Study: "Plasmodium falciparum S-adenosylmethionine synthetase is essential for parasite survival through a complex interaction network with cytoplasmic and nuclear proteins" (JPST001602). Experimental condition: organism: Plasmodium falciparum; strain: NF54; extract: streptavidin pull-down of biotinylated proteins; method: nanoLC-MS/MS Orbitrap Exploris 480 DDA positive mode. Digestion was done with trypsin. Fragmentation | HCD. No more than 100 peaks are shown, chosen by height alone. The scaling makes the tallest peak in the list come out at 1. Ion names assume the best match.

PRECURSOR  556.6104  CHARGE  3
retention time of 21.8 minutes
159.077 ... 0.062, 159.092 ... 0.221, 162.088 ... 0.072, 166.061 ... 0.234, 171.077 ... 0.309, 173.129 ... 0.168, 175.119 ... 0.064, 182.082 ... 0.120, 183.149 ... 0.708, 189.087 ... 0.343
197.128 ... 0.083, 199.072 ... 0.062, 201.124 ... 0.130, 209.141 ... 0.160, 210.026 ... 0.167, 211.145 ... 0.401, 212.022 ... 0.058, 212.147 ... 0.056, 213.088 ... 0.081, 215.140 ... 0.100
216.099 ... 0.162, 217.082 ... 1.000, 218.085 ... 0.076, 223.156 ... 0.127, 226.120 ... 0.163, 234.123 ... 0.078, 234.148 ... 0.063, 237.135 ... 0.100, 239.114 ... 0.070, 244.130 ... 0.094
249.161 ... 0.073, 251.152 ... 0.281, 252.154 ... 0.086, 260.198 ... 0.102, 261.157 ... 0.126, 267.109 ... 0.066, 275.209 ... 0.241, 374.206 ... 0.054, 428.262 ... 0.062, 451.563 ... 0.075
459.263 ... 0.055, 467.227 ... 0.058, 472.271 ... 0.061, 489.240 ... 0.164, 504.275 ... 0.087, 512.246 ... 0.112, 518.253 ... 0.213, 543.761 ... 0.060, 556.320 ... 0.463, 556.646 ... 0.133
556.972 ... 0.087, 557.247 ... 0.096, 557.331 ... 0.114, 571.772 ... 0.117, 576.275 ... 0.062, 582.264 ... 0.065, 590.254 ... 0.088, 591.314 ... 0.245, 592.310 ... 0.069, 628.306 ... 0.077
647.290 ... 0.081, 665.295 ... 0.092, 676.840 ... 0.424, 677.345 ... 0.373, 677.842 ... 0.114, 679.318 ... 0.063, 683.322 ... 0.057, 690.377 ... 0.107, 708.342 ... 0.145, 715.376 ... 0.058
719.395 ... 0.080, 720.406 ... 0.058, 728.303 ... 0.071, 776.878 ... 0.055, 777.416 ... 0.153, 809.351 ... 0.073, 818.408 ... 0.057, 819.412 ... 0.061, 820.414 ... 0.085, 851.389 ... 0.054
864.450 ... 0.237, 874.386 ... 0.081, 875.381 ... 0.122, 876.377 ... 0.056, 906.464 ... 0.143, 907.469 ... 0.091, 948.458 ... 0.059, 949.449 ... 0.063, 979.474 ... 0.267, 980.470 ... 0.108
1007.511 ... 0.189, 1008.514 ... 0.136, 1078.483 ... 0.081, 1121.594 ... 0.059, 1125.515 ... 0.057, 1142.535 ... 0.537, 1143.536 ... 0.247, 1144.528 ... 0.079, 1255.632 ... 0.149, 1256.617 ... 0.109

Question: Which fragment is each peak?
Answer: 189.087 a2 | 199.072 b2-H2O | 217.082 b2 | 218.085 b2 isotope | 244.130 y4-NH3^2 | 275.209 y2 | 374.206 internal PLY | 451.563 y12^3 | 504.275 y4 | 571.772 y10^2 | 591.314 y5 | 628.306 y11^2 | 676.840 y12^2 | 677.345 y12^2 isotope | 677.842 y12^2 2nd isotope | 690.377 y6 | 777.416 y7 | 864.450 y8 | 979.474 y9 | 980.470 y9 isotope | 1125.515 y10-NH3 | 1142.535 y10 | 1143.536 y10 isotope | 1255.632 y11

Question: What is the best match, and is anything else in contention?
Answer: TDVPLYDSSVSNDKK
Certainty: 99%